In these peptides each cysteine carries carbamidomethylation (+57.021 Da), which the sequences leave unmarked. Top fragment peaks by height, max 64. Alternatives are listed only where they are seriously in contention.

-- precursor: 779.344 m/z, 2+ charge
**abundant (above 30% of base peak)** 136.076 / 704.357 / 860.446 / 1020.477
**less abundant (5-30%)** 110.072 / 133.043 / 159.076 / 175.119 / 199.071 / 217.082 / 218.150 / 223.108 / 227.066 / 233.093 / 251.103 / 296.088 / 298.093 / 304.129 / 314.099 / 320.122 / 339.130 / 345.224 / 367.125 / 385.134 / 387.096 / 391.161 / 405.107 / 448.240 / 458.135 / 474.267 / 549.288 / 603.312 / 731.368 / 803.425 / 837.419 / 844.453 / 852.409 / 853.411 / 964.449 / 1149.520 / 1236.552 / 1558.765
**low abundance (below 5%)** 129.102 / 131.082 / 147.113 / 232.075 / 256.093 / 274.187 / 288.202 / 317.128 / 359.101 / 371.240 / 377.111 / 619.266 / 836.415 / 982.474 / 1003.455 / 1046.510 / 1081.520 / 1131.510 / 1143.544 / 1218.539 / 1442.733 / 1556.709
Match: ASYSECGVTEEAVR (prob. 99%)
Modifications: only the fixed ones
Chemical formula: C63H100N18O26S
Monoisotopic mass: 1556.6777 Da
Explained intensity: 66%
Bond coverage: 12 of 13
Neutral mass: 1556.673 Da
Specificity: one end was not made by the enzyme
Identified fragments: 131.082 -> a2, 133.043 -> C(cam) immonium, 136.076 -> Y immonium, 159.076 -> b2, 175.119 -> y1, 199.071 -> internal-SE-H2O, 217.082 -> internal-SE, 223.108 -> internal-SY-CO, 233.093 -> internal-SY-H2O, 251.103 -> internal-SY, 274.187 -> y2, 304.129 -> b3-H2O, 317.128 -> internal-CGV, 345.224 -> y3, 359.101 -> internal-SEC-H2O, 377.111 -> internal-SEC, 391.161 -> b4-H2O, 474.267 -> y4, 603.312 -> y5, 704.357 -> y6, 803.425 -> y7, 860.446 -> y8, 1003.455 -> y9-NH3, 1020.477 -> y9, 1131.510 -> y10-H2O, 1149.520 -> y10, 1218.539 -> y11-H2O, 1236.552 -> y11

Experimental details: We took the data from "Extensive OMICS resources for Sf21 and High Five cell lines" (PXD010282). The study covers Spodoptera frugiperda and Trichoplusia ni. Recorded for this sample: strain: Sf21; material: cells; extract: tryptic peptides, high pH reversed-phase prefractionated; method: MaxQuant Andromeda peak list, HCD FTMS. Protease for the digest: trypsin. Charge deconvolution was applied to those fragments whose charge was readable.